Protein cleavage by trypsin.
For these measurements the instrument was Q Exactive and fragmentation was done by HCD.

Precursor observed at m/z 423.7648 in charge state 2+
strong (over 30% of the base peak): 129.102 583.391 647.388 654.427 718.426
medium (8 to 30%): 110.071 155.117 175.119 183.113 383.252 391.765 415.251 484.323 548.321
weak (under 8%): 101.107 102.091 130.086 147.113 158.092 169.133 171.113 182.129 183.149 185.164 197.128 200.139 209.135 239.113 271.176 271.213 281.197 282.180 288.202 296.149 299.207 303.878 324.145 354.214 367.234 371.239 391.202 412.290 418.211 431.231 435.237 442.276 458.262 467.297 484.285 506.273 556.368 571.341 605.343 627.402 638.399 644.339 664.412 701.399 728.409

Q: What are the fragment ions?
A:
101.107 a1
158.092 y1-NH3
175.119 y1
182.129 b2-H2O
183.113 b2-NH3
200.139 b2
271.176 y2-NH3
271.213 a3
281.197 b3-H2O
282.180 b3-NH3
288.202 y2
299.207 b3
371.239 y3-CH4SO
391.765 precursor-CH4SO++
412.290 b4
415.251 precursor-NH3++
418.211 y3-NH3
431.231 int(AVLM(+15.99))
435.237 y3
484.323 y4-CH4SO
548.321 y4
583.391 y5-CH4SO
647.388 y5
654.427 y6-CH4SO
701.399 y6-NH3
718.426 y6

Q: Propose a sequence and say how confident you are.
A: KAVLM(+15.99)IR
Probability: 0.99